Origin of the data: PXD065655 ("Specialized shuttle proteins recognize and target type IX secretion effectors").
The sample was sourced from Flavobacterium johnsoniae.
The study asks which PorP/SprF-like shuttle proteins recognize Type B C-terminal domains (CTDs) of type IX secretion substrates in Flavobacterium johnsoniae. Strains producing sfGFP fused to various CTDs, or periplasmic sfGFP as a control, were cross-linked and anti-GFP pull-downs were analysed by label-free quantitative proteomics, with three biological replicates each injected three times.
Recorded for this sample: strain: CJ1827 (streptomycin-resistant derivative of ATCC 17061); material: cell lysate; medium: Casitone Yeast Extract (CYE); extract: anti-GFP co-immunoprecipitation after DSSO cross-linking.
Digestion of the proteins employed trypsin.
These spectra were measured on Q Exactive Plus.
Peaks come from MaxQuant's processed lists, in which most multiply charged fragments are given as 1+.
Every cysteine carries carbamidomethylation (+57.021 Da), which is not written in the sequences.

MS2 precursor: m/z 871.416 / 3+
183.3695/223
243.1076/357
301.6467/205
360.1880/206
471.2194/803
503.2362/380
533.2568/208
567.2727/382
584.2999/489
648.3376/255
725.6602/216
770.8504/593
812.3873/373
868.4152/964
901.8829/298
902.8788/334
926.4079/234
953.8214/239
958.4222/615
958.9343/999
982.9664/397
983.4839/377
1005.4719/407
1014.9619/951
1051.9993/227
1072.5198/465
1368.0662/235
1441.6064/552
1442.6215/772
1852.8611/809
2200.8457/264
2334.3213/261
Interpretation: IDNQLLLM(+15.99)DVGSEYHGYSADVTR
Reliability: 90%
Mods: oxidation on M8
Formula: C112H174N30O40S
Explained intensity: 62%
Observed mass: 2611.226 Da
Marked peaks: 243.1076 internal NQ; 471.2194 b4; 503.2362 y9²⁺; 567.2727 b5-NH3; 584.2999 b5; 648.3376 y6; 770.8504 y14²⁺; 868.4152 y8; 901.8829 y16²⁺; 958.4222 y17²⁺; 982.9664 b17²⁺; 1005.4719 y9; 1014.9619 y18²⁺; 1072.5198 b9; 1441.6064 y13; 1442.6215 y13 iso1